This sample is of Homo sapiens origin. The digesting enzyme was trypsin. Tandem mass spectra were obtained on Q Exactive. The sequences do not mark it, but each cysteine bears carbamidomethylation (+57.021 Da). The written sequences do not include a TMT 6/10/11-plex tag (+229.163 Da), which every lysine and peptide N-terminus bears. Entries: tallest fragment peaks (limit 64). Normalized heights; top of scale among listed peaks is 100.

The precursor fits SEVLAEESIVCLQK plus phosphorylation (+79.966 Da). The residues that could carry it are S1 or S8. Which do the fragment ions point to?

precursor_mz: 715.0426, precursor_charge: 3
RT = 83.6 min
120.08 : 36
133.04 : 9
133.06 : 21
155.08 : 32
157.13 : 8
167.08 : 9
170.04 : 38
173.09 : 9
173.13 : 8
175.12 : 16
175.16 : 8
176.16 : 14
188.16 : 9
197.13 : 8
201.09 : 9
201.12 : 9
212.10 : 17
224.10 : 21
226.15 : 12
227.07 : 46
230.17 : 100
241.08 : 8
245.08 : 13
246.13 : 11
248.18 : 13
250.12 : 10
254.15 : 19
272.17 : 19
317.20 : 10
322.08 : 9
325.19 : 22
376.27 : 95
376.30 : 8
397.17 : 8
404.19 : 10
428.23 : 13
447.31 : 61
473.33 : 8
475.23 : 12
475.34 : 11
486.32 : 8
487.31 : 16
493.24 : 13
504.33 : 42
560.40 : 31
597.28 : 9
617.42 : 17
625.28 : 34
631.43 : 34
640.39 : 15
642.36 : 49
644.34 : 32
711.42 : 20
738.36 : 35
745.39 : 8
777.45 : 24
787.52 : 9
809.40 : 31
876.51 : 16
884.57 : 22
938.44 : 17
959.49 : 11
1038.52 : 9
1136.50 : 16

S1 accounts for b3 at 625.28, b4 at 738.36 and b5 at 809.40, which S8 cannot do. The peptide is S[Phospho]EVLAEESIVCLQK, with the modification on S1.

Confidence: confident
Labelled peaks:
376.27 → y1
504.33 → y2
617.42 → y3
777.45 → y4
876.51 → y5
397.17 → b1
625.28 → b3
738.36 → b4
809.40 → b5
938.44 → b6
486.32 → y2-H2O
487.31 → y2-NH3
428.23 → b2-H3PO4
640.39 → b4-H3PO4
711.42 → b5-H3PO4
1136.50 → b8-H2O
597.28 → a3
133.04 → imm C(cam)
230.17 → tag ion